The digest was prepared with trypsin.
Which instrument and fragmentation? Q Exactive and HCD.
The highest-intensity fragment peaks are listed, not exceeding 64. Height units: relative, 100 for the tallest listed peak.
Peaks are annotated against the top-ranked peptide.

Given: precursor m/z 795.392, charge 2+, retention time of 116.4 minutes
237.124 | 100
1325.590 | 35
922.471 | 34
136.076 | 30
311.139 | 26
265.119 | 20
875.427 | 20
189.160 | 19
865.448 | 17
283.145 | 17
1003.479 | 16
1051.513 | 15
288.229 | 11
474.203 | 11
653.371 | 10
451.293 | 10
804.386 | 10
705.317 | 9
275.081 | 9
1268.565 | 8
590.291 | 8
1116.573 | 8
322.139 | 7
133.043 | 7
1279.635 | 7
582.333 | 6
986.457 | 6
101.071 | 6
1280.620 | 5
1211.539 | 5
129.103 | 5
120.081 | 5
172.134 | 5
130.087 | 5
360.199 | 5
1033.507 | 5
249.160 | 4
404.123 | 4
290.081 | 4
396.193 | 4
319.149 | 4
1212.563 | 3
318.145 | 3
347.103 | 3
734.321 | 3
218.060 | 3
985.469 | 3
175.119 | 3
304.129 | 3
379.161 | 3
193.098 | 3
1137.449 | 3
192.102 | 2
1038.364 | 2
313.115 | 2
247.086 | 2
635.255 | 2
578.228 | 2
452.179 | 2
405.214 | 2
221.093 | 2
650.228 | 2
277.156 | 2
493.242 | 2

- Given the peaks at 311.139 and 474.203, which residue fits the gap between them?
  Between the peaks lies a gap of 163.064, matching tyrosine (Y), for which the residue mass is 163.063.

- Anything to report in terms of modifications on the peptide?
  The answer is no.

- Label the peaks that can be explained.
  175.119,y1 +R
360.199,y3 +GQ
590.291,y5 +TE
705.317,y6 +D
804.386,y7 +V
875.427,y8 +A
1003.479,y9 +Q
1116.573,y10 +L
1279.635,y11 +Y
311.139,b2 +YF
474.203,b3 +Y
985.469,y9-H2O
986.457,y9-NH3
493.242,y9-H2O^2
1212.563,b10-H2O
283.145,a2
405.214,internal YLQ
101.071,imm. Q
120.081,imm. F
136.076,imm. Y

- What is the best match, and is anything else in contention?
  YFYLQAVDTEGQR - 90%

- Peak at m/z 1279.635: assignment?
  m/z 1279.635 is identified as y11, representing the last 11 residues (YLQAVDTEGQR), charge 1+.